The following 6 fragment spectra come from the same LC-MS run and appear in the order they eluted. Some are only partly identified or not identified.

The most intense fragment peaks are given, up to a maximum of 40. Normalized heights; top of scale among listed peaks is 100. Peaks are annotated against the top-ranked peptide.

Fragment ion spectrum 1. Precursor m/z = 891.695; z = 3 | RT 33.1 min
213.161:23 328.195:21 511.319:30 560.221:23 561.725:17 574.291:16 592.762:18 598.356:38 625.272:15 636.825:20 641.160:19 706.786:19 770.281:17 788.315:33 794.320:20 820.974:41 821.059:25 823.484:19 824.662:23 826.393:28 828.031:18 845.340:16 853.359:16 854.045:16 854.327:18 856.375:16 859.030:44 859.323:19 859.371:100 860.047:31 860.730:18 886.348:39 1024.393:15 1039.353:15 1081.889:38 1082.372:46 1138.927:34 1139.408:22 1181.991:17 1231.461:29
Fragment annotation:
560.221 → y8++
1081.889 → y17++
213.161 → b2+ +LV
511.319 → b5+ +NAL
598.356 → b6+ +S
592.762 → y9-H3PO4++
788.315 → y12-H3PO4++
1181.991 → y20-H3PO4++
859.030 → p-H3PO4+++
859.371 → p-H3PO4+++ iso1
Proposed peptide: LVNALSEDTGHSS(ph)YPSHRS(ph)FT(ph)K [0.15]; or LVNALSEDTGHSS(ph)YPS(ph)HRSFT(ph)K [0.10]; or LVNALSEDTGHSS(ph)YPS(ph)HRS(ph)FTK [0.10]; or LVNALSEDTGHS(ph)SYPS(ph)HRSFT(ph)K [0.10]
These differ only in where the modification sits.

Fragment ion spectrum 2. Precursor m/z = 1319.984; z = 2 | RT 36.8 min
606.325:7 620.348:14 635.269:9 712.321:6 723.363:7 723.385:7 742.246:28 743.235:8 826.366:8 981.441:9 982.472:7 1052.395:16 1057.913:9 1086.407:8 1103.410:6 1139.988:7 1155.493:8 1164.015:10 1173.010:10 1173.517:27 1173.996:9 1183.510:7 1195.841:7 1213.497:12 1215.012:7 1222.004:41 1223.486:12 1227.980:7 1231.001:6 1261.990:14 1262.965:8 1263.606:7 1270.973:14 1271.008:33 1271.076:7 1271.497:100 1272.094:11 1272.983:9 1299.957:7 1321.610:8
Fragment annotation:
723.385 → y7+
742.246 → b6+
1227.980 → y21-NH3++
1052.395 → b9-H3PO4+
1271.008 → p-H3PO4++
Proposed peptide: S(ph)RSESDLS(ph)QPES(ph)DEEGYALSGR [0.10]; or SRS(ph)ESDLS(ph)QPES(ph)DEEGYALSGR [0.05]; or S(ph)RSESDLS(ph)QPESDEEGYALS(ph)GR [0.05]; or SRSES(ph)DLS(ph)QPES(ph)DEEGYALSGR [0.05]
These differ only in where the modification sits.

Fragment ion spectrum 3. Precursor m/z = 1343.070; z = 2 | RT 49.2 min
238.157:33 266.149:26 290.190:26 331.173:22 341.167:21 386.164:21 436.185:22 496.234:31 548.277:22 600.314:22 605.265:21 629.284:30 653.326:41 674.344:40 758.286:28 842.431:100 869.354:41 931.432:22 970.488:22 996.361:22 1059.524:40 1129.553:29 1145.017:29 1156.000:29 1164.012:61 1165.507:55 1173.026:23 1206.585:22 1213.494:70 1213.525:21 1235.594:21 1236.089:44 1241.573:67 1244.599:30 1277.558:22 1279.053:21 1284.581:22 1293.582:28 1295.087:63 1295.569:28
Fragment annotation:
674.344 → y5+
842.431 → y7+ +PA
970.488 → y8+ +Q
629.284 → b6+
496.234 → b5-H2O+
1235.594 → b12-H3PO4+
1293.582 → p-H3PO4++
Proposed peptide: TDPSLDLHS(ph)LSSAET(ph)QPAQEELR isolated at M+1 [0.25]; or TDPSLDLHS(ph)LSS(ph)AETQPAQEELR isolated at M+1 [0.10]; or TDPSLDLHSLSS(ph)AET(ph)QPAQEELR isolated at M+1 [0.05]; or TDPSLDLHS(ph)LS(ph)SAETQPAQEELR isolated at M+1 [0.05]
These differ only in where the modification sits.

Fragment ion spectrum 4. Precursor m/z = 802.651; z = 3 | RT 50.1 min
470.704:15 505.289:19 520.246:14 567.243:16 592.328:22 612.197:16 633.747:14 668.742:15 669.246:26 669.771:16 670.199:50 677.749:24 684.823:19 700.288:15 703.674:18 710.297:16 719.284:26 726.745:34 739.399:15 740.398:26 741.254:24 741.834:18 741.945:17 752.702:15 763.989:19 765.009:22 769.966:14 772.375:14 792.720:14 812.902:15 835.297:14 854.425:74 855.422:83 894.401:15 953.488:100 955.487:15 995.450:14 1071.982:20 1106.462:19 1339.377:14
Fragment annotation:
505.289 → y5+
592.328 → y6+ +S
739.399 → y7+ +F
854.425 → y8+ +D
953.488 → y9+ +V
741.254 → b6+
1339.377 → b11+
670.199 → b11++
726.745 → b12++ +L
677.749 → b12-H3PO4++
740.398 → y7+ iso1
855.422 → y8+ iso1
Proposed peptide: DTEHEES(ph)SNDDLVDFSALSSK isolated at M+1 [0.45]; or DTEHEESS(ph)NDDLVDFSALSSK isolated at M+1 [0.35]; or DT(ph)EHEESSNDDLVDFSALSSK isolated at M+1 [0.05]
These differ only in where the modification sits.
From protein: Zinc finger protein castor homolog 1 (CASZ1, Q86V15) | Protein positions: 714-734

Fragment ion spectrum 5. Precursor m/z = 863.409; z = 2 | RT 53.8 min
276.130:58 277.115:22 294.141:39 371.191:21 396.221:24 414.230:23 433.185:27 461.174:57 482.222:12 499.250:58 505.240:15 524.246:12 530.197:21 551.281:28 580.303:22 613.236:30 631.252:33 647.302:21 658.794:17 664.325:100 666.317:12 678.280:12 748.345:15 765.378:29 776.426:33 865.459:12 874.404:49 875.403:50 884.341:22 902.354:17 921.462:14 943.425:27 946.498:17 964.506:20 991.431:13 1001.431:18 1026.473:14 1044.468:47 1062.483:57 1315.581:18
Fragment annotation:
294.141 → y2+ +QF
664.325 → y6+
765.378 → y7+ +T
414.230 → b4+
678.280 → b6+ +PS(ph)
874.404 → b8+ +PV
1062.483 → b10+ +ST
276.130 → y2-H2O+
277.115 → y2-NH3+
647.302 → y6-NH3+
748.345 → y7-NH3+
396.221 → b4-H2O+
580.303 → b6-H3PO4+
776.426 → b8-H3PO4+
943.425 → b9-H2O+
964.506 → b10-H3PO4+
1044.468 → b10-H2O+
1315.581 → b13-H2O+
371.191 → internal PSSV
461.174 → internal PS(ph)PV
499.250 → internal PSSVQ
875.403 → b8+ iso1
Proposed peptide: ALTQPS(ph)PVSTPSSVQF [0.90]
From protein: Anion exchange protein 2 (SLC4A2, P04920) | Protein positions: 139-154 | Stretches of unproven order: A1-Q4, P5-S6, P7-V8, P11-V14, Q15-F16

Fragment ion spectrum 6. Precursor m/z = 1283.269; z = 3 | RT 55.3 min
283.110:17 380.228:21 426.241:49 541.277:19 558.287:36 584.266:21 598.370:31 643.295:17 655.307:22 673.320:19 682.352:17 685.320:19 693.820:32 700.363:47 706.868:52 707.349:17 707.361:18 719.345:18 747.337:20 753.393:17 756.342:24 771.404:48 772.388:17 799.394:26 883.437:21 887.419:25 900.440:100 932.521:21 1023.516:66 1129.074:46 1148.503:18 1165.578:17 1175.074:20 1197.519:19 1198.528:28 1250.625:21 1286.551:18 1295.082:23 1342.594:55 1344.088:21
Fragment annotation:
426.241 → y4+
643.295 → y6+ +GC(cam)
887.419 → y8+ +PF
1023.516 → y21++
673.320 → b8+
584.266 → b7-H2O+
655.307 → b8-H2O+
756.342 → b9-H2O+
1165.578 → b25-H2O++
380.228 → internal PPGK
Proposed peptide: EGGTASVATGPDSPS(ph)PVPLPPGKPALPGADGTPFGC(cam)PPGR isolated at M+2 [0.30]; or EGGTASVATGPDS(ph)PSPVPLPPGKPALPGADGTPFGC(cam)PPGR isolated at M+2 [0.25]
These differ only in where the modification sits.

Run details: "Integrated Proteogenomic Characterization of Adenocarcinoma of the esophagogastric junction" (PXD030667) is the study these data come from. In terms of species, the sample is from Homo sapiens. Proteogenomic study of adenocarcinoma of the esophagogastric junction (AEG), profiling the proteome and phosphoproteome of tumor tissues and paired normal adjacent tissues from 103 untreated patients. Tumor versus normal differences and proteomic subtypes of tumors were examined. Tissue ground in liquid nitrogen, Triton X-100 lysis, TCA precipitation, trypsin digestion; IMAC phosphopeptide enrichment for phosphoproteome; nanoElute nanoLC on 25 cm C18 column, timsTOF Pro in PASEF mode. Digestion protease: trypsin.